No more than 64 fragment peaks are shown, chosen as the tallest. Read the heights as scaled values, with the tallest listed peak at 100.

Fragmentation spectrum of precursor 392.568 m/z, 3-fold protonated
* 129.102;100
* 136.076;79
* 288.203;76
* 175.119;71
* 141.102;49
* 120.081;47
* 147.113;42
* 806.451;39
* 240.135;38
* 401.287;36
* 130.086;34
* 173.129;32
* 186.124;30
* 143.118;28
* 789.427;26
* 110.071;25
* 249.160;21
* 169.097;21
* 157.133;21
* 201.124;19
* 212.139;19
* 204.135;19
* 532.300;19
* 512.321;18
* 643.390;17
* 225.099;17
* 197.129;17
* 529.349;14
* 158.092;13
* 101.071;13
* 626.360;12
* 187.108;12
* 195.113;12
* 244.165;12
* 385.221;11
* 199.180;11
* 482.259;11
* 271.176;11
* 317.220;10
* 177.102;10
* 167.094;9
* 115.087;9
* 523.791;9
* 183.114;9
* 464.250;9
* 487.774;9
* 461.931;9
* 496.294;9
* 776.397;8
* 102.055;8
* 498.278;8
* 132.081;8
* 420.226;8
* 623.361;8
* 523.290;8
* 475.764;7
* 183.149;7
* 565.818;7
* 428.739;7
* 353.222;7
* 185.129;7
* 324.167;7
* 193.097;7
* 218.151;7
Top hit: (cam)-LAKYNQILR (confidence 50%); alternatively LAK(cam)YNQILR (confidence 35%)
These differ only in where the modification sits.
Neutral mass: 1174.682 Da
Assignments (best match): 136.076 Y immonium, 288.203 y_2, 175.119 y_1, 806.451 y_6, 401.287 y_3, 143.118 a_1, 789.427 y_6-NH3, 512.321 y_4-NH3, 643.390 y_5, 529.349 y_4, 158.092 y_1-NH3, 101.071 Q immonium, 626.360 y_5-NH3, 271.176 y_2-NH3, 353.222 b_3-NH3

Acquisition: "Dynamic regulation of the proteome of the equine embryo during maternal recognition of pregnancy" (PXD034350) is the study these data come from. In terms of species, the sample is from Equus caballus. Sample conditions: material: embryo (conceptus). The sample was digested using trypsin. Acquisition details: instrument Q Exactive HF, fragmentation HCD.